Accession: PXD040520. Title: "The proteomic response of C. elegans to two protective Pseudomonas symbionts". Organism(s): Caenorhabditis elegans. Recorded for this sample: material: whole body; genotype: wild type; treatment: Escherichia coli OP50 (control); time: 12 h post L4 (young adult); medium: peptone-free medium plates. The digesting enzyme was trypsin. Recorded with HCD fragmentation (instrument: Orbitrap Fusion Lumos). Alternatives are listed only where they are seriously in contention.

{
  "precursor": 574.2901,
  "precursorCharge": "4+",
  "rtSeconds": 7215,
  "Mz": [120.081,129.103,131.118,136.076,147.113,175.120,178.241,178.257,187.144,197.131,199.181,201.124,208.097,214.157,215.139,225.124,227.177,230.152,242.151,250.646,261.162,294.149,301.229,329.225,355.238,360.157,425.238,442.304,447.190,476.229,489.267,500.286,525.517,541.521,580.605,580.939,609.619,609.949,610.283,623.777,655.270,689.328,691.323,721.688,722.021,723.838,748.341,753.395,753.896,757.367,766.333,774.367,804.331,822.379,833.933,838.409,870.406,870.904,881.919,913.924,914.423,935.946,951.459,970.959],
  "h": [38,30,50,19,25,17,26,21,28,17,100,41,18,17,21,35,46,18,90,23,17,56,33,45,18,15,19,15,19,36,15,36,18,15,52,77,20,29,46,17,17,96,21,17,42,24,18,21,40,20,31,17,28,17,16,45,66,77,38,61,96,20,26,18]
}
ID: LQLLSPFDKWDGKDLEDM[+15.9949]K [confident, 99%]
Formula: C103H160N24O33S
Theoretical neutral mass: 2293.1300 Da
Protein match: Probable aconitate hydratase, mitochondrial (aco-2, P34455)
Measured neutral mass: 2293.131 Da
Order taken from the database: L1-Q2, P6-F7, D8-D11, G12-K13, D14-D17
Peaks accounted for: 147.113 = y1, 294.149 = y2, 766.333 = y6, 951.459 = y8, 476.229 = y8^2, 748.341 = y12^2, 870.406 = y14^2, 580.605 = y14^3, 913.924 = y15^2, 609.619 = y15^3, 242.151 = b2, 355.238 = b3, 129.103 = y1-H2O, 230.152 = y2-CH4SO, 838.409 = y14-CH4SO^2, 881.919 = y15-CH4SO^2, 225.124 = b2-NH3, 214.157 = a2, 360.157 = internal-PFD, 447.190 = internal-SPFD, 120.081 = imm. F, 580.939 = y14^3 iso1, 609.949 = y15^3 iso1, 610.283 = y15^3 iso2, 870.904 = y14^2 iso1, 914.423 = y15^2 iso1